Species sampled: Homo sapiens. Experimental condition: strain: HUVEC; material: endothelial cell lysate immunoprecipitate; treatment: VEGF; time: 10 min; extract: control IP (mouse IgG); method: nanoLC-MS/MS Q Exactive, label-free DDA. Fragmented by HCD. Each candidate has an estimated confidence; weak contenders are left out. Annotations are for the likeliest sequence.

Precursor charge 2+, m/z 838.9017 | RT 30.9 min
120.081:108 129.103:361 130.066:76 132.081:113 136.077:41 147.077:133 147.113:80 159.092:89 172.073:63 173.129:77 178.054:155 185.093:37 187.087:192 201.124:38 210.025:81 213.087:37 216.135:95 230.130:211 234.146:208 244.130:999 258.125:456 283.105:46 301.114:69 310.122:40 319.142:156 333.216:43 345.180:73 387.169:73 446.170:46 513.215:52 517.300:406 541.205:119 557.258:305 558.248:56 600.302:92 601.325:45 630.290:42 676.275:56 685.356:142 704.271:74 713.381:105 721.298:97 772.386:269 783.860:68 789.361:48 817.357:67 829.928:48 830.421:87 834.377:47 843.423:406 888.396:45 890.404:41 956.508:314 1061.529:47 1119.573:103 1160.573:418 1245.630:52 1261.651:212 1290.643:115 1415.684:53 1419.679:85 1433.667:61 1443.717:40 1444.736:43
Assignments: y1 +Q at 147.077; y2 +P at 244.130; y3 +T at 345.180; y5 +PD at 557.258; y6 +K at 685.356; y7 +S at 772.386; y8 +A at 843.423; y9 +L at 956.508; y10 +Y at 1119.573; y12 +GN at 1290.643; y13 +E at 1419.679; b2 +AW at 258.125; b3 +E at 387.169; b6 +GNY at 721.298; b7 +L at 834.377; b13 at 1433.667; b5-NH3 at 541.205; b6-NH3 at 704.271; b7-NH3 at 817.357; b8-NH3 at 888.396; b11-H2O^2 at 600.302; a2 at 230.130; int GN at 172.073; int PD-CO at 185.093; int PD at 213.087; int SK at 216.135; int EGN-H2O at 283.105; int EGN at 301.114; imm Y at 136.077; imm W at 159.092
Sequence: AWEGNYLASKPDTPQ (prob. 98%)
Modified residues: none
Chemical formula: C75H109N19O25
Protein match: Unconventional myosin-Id (MYO1D, O94832)
Position in protein: 822-836
Protein's organism: Homo sapiens
Residues whose order the peaks leave open: A1-W2, G4-N5, P11-D12